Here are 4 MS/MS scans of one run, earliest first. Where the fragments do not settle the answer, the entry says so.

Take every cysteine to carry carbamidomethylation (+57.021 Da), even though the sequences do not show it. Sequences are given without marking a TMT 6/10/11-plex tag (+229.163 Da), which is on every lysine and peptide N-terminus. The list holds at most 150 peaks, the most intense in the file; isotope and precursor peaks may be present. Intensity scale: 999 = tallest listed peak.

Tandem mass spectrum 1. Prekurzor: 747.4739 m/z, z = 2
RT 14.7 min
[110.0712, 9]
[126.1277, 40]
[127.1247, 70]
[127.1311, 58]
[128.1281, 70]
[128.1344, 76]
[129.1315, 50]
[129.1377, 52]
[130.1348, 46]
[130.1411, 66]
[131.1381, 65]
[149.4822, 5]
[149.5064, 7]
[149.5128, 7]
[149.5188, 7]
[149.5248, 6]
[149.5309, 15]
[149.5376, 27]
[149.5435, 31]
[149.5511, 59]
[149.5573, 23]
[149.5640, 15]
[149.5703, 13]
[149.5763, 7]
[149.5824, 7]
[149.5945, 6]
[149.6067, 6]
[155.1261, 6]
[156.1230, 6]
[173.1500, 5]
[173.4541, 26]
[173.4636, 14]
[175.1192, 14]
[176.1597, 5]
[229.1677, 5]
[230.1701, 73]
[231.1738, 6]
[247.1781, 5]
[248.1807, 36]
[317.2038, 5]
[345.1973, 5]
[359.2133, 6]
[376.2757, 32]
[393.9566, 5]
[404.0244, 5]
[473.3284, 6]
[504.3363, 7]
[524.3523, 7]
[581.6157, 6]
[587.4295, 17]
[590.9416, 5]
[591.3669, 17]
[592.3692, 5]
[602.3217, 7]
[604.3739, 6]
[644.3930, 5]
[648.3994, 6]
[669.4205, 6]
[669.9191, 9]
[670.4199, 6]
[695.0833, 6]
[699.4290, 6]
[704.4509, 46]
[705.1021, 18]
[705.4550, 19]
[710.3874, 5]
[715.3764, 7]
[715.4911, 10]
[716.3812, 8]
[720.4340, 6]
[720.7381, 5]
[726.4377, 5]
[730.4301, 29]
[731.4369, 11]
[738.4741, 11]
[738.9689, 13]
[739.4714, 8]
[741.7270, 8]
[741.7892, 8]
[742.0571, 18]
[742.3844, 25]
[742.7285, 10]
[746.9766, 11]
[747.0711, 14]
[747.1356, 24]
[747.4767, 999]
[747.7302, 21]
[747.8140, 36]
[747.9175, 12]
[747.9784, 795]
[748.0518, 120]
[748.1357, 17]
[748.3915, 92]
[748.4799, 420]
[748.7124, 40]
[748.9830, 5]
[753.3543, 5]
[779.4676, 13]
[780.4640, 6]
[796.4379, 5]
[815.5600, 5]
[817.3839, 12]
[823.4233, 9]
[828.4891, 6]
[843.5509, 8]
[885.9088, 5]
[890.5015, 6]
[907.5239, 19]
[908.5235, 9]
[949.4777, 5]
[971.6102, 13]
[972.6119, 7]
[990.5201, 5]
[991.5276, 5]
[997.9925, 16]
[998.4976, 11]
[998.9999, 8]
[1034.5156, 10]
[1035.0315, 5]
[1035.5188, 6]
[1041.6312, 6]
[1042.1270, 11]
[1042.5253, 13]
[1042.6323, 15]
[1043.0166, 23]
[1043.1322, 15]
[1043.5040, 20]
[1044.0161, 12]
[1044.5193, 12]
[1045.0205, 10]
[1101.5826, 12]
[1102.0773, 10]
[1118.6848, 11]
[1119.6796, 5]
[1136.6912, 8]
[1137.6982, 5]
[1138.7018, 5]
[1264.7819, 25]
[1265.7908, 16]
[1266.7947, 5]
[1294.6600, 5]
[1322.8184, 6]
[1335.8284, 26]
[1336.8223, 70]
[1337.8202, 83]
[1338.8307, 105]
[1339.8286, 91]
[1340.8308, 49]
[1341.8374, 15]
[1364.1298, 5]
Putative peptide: KQGAQFK [good]
Identified fragments: 126.1277 (tag reporter), 127.1247 (tag reporter), 127.1311 (tag reporter), 128.1281 (tag reporter), 128.1344 (tag reporter), 129.1315 (tag reporter), 129.1377 (tag reporter), 130.1348 (tag reporter), 130.1411 (tag reporter), 131.1381 (tag reporter), 230.1701 (cleaved tag), 231.1738 (cleaved tag isotope), 376.2757 (y1), 587.4295 (b1), 715.4911 (b2), 738.4741 (parent-H2O++), 738.9689 (parent-NH3++), 739.4714 (parent-NH3++ isotope), 747.4767 (parent++), 779.4676 (y5), 780.4640 (y5 isotope), 815.5600 (a4), 843.5509 (b4), 890.5015 (y6-NH3), 907.5239 (y6), 908.5235 (y6 isotope), 971.6102 (b5), 972.6119 (b5 isotope), 1118.6848 (b6), 1119.6796 (b6 isotope)

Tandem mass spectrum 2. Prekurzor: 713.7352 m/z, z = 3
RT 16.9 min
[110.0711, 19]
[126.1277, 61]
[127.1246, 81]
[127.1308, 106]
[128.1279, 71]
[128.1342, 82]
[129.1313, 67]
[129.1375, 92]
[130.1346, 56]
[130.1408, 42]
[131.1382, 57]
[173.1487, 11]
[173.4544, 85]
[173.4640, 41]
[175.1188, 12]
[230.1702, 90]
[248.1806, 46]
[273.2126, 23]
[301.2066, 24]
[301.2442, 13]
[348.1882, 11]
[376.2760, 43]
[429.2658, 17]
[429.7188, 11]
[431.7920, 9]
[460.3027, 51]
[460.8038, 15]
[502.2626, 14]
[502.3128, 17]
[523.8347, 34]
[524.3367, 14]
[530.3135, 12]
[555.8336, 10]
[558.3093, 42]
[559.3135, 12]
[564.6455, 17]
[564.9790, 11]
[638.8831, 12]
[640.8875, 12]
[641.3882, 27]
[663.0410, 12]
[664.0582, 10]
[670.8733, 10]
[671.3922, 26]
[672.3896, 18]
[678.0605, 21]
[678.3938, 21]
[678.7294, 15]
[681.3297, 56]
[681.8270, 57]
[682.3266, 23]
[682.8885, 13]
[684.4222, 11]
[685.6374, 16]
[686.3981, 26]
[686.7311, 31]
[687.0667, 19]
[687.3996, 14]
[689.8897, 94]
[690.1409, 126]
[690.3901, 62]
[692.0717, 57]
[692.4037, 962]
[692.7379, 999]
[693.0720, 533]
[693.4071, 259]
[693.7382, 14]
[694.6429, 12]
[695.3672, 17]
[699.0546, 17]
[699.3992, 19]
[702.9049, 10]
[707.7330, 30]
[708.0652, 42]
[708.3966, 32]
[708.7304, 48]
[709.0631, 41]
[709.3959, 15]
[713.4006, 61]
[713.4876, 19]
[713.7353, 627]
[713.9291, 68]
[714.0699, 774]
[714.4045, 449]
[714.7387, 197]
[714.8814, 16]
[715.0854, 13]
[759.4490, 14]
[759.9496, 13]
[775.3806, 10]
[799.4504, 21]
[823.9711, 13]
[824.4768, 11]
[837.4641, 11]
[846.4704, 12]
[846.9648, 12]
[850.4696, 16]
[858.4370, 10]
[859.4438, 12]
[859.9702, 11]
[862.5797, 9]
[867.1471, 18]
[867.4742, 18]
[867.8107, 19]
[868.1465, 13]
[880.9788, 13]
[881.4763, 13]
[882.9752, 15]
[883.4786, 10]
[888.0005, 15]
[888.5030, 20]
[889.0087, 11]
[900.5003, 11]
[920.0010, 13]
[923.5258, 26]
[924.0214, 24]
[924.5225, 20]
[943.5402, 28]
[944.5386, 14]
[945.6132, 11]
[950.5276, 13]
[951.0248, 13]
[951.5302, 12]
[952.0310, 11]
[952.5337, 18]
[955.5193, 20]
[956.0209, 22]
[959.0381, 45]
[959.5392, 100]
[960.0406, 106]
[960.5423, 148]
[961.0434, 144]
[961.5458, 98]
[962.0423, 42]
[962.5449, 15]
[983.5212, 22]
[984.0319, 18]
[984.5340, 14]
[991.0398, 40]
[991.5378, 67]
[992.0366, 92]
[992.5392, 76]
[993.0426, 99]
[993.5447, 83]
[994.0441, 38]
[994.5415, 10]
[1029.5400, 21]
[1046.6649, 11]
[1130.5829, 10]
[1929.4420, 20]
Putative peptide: AQELQTETM[Oxidation]KEK [good]
Identified fragments: 126.1277 (tag reporter), 127.1246 (tag reporter), 127.1308 (tag reporter), 128.1279 (tag reporter), 128.1342 (tag reporter), 129.1313 (tag reporter), 129.1375 (tag reporter), 130.1346 (tag reporter), 130.1408 (tag reporter), 131.1382 (tag reporter), 230.1702 (cleaved tag), 273.2126 (a1), 301.2066 (b1), 376.2760 (y1), 429.2658 (b2), 431.7920 (y3++), 523.8347 (y5-CH4SO++), 524.3367 (y5-CH4SO++ isotope), 530.3135 (a3), 555.8336 (y5++), 558.3093 (b3), 559.3135 (b3 isotope), 638.8831 (y7-CH4SO++), 670.8733 (y7++), 671.3922 (b4), 672.3896 (b4 isotope), 692.4037 (parent-CH4SO+++), 692.7379 (parent-CH4SO+++ isotope), 693.0720 (parent-CH4SO+++ 2nd isotope), 693.4071 (parent-CH4SO+++ 3rd isotope), 707.7330 (parent-H2O+++), 708.0652 (parent-H2O+++ isotope), 708.3966 (parent-H2O+++ 2nd isotope), 708.7304 (parent-H2O+++ 3rd isotope), 713.7353 (parent+++), 714.0699 (parent+++ isotope), 714.4045 (parent+++ 2nd isotope), 714.7387 (parent+++ 3rd isotope), 799.4504 (b5), 862.5797 (y3), 888.0005 (y11-CH4SO++), 888.5030 (y11-CH4SO++ isotope), 889.0087 (y11-CH4SO++ 2nd isotope), 900.5003 (b6), 920.0010 (y11++), 945.6132 (y4-CH4SO), 1029.5400 (b7), 1046.6649 (y5-CH4SO), 1130.5829 (b8)

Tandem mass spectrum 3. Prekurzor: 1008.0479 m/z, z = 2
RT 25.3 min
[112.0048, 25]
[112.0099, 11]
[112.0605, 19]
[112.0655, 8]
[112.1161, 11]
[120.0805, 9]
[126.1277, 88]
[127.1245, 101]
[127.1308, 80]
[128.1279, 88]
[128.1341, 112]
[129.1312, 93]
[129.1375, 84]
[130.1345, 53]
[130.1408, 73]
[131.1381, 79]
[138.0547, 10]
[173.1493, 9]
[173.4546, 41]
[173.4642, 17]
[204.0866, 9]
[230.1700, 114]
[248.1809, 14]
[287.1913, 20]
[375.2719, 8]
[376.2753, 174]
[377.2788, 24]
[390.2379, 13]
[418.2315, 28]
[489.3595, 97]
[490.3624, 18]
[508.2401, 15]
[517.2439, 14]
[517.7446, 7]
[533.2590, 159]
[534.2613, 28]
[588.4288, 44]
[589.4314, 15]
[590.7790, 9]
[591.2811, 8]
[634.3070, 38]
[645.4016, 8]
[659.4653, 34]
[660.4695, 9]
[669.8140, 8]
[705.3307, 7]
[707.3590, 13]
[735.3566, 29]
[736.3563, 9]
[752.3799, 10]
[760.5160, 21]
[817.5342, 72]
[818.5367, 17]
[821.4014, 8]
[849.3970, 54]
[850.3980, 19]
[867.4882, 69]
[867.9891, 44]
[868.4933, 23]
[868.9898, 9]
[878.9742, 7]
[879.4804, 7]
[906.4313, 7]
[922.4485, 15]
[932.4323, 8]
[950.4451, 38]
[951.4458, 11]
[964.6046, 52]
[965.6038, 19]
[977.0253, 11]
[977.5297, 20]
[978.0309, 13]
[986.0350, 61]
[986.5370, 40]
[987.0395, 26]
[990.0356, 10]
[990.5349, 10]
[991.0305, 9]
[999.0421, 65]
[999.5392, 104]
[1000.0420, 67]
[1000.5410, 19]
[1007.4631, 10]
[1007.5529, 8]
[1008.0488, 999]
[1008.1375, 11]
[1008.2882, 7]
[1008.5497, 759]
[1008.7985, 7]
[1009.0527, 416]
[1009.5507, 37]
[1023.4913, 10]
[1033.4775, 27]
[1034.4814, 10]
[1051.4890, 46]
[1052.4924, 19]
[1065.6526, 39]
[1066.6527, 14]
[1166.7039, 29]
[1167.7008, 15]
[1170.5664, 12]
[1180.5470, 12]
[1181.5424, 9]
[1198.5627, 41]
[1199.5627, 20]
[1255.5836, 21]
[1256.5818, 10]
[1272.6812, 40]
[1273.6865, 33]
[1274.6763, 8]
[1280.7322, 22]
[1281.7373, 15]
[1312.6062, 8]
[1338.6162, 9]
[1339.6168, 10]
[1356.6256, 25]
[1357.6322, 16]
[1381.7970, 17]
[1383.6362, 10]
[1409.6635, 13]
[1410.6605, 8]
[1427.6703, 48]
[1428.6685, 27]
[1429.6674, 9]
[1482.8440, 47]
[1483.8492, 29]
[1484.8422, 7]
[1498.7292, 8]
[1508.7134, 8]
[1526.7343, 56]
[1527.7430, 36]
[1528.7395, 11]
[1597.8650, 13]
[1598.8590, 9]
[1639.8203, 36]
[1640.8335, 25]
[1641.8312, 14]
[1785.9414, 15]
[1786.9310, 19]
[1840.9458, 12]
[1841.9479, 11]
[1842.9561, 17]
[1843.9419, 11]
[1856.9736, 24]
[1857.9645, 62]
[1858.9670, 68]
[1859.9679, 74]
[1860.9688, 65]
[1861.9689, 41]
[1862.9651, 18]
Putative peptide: GMDTTNTTFGTAVIK [firm]
Identified fragments: 120.0805 (immonium F), 126.1277 (tag reporter), 127.1245 (tag reporter), 127.1308 (tag reporter), 128.1279 (tag reporter), 128.1341 (tag reporter), 129.1312 (tag reporter), 129.1375 (tag reporter), 130.1345 (tag reporter), 130.1408 (tag reporter), 131.1381 (tag reporter), 230.1700 (cleaved tag), 287.1913 (b1), 376.2753 (y1), 377.2788 (y1 isotope), 390.2379 (a2), 418.2315 (b2), 489.3595 (y2), 490.3624 (y2 isotope), 533.2590 (b3), 534.2613 (b3 isotope), 588.4288 (y3), 589.4314 (y3 isotope), 634.3070 (b4), 659.4653 (y4), 660.4695 (y4 isotope), 707.3590 (a5), 735.3566 (b5), 736.3563 (b5 isotope), 760.5160 (y5), 817.5342 (y6), 818.5367 (y6 isotope), 821.4014 (a6), 849.3970 (b6), 850.3980 (b6 isotope), 922.4485 (a7), 932.4323 (b7-H2O), 950.4451 (b7), 951.4458 (b7 isotope), 964.6046 (y7), 965.6038 (y7 isotope), 999.0421 (parent-H2O++), 999.5392 (parent-NH3++), 1000.0420 (parent-NH3++ isotope), 1000.5410 (parent-NH3++ 2nd isotope), 1008.0488 (parent++), 1008.5497 (parent++ isotope), 1009.0527 (parent++ 2nd isotope), 1009.5507 (parent++ 3rd isotope), 1023.4913 (a8), 1033.4775 (b8-H2O), 1034.4814 (b8-H2O isotope), 1051.4890 (b8), 1052.4924 (b8 isotope), 1065.6526 (y8), 1066.6527 (y8 isotope), 1166.7039 (y9), 1167.7008 (y9 isotope), 1170.5664 (a9), 1180.5470 (b9-H2O), 1181.5424 (b9-H2O isotope), 1198.5627 (b9), 1199.5627 (b9 isotope), 1255.5836 (b10), 1256.5818 (b10 isotope), 1280.7322 (y10), 1281.7373 (y10 isotope), 1338.6162 (b11-H2O), 1339.6168 (b11-H2O isotope), 1356.6256 (b11), 1357.6322 (b11 isotope), 1381.7970 (y11), 1409.6635 (b12-H2O), 1410.6605 (b12-H2O isotope), 1427.6703 (b12), 1428.6685 (b12 isotope), 1429.6674 (b12 2nd isotope), 1482.8440 (y12), 1483.8492 (y12 isotope), 1484.8422 (y12 2nd isotope), 1508.7134 (b13-H2O), 1526.7343 (b13), 1527.7430 (b13 isotope), 1528.7395 (b13 2nd isotope), 1597.8650 (y13), 1598.8590 (y13 isotope), 1639.8203 (b14), 1640.8335 (b14 isotope), 1641.8312 (b14 2nd isotope)

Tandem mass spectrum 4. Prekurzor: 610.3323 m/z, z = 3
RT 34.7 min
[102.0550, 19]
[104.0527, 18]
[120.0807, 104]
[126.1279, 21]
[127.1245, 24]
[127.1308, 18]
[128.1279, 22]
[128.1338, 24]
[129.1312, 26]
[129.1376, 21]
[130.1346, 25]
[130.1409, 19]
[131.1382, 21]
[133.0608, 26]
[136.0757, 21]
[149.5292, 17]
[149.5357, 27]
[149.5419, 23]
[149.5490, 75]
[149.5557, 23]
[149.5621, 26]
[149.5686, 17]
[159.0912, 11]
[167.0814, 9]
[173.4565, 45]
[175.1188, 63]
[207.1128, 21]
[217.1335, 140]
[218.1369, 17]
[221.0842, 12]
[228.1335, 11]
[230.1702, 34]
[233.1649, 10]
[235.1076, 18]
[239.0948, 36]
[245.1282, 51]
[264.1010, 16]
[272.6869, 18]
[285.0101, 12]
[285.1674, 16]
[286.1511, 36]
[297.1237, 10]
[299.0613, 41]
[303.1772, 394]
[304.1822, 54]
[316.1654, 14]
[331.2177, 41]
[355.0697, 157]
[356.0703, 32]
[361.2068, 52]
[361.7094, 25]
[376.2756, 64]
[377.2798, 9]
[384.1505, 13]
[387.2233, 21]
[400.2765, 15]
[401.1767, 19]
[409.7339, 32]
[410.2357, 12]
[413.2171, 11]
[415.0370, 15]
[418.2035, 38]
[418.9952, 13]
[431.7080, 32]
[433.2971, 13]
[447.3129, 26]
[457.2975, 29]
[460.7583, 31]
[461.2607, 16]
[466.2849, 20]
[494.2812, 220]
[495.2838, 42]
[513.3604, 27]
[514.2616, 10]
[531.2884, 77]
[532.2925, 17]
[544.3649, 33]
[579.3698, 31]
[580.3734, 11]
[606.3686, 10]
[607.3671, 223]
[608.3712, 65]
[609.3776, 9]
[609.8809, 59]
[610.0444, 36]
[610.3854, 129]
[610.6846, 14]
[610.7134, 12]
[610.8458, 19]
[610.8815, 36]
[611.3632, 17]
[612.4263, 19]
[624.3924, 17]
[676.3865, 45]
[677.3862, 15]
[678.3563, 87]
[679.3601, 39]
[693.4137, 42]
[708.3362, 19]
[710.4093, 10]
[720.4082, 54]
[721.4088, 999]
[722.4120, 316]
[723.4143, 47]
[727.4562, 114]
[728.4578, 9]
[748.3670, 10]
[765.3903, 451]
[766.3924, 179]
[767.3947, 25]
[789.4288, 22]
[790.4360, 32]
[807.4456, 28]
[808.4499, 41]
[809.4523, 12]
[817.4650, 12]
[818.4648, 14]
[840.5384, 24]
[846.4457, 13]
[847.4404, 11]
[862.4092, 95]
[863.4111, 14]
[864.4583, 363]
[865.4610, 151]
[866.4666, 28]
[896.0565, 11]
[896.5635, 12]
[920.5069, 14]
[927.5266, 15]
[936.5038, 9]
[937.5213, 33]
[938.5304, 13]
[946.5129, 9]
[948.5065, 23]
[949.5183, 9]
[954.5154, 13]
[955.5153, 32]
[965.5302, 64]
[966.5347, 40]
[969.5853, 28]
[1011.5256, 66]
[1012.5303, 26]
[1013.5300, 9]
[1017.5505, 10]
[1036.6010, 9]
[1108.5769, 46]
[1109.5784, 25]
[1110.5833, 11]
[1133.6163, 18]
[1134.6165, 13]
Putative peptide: TYINPFVSFLDQR [tentative] / TYINPFVSFIDQR [tentative]
The sequence fits with Ile and with Leu.
Identified fragments (top candidate): 120.0807 (immonium F), 126.1279 (tag reporter), 127.1245 (tag reporter), 127.1308 (tag reporter), 128.1279 (tag reporter), 128.1338 (tag reporter), 129.1312 (tag reporter), 129.1376 (tag reporter), 130.1346 (tag reporter), 130.1409 (tag reporter), 131.1382 (tag reporter), 136.0757 (immonium Y), 175.1188 (y1), 207.1128 (int. SF-CO), 217.1335 (int. PF-CO), 218.1369 (int. PF-CO isotope), 228.1335 (int. IN), 230.1702 (cleaved tag), 235.1076 (int. SF), 245.1282 (int. PF), 285.1674 (y2-H2O), 286.1511 (y2-NH3), 303.1772 (y2), 304.1822 (y2 isotope), 331.2177 (b1), 401.1767 (y3-NH3), 418.2035 (y3), 466.2849 (a2), 494.2812 (b2), 495.2838 (b2 isotope), 514.2616 (y4-NH3), 531.2884 (y4), 532.2925 (y4 isotope), 579.3698 (a3), 580.3734 (a3 isotope), 607.3671 (b3), 608.3712 (b3 isotope), 609.3776 (b3 2nd isotope), 678.3563 (y5), 679.3601 (y5 isotope), 693.4137 (a4), 721.4088 (b4), 722.4120 (b4 isotope), 723.4143 (b4 2nd isotope), 748.3670 (y6-NH3), 765.3903 (y6), 766.3924 (y6 isotope), 767.3947 (y6 2nd isotope), 818.4648 (b5), 846.4457 (y7-H2O), 864.4583 (y7), 865.4610 (y7 isotope), 866.4666 (y7 2nd isotope), 948.5065 (b6-NH3), 949.5183 (b6-NH3 isotope), 965.5302 (b6), 966.5347 (b6 isotope), 1011.5256 (y8), 1012.5303 (y8 isotope), 1013.5300 (y8 2nd isotope), 1108.5769 (y9), 1109.5784 (y9 isotope), 1110.5833 (y9 2nd isotope), 1133.6163 (b8-H2O), 1134.6165 (b8-H2O isotope)

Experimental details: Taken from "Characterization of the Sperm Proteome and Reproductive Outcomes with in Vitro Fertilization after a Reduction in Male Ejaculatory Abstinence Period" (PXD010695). The sample derives from Homo sapiens. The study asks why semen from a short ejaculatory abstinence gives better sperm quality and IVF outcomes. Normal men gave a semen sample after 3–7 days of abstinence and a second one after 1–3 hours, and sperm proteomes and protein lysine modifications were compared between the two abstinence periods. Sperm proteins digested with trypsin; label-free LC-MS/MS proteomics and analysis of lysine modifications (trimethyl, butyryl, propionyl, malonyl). The digest was prepared with trypsin. Acquisition: HCD on Orbitrap Fusion.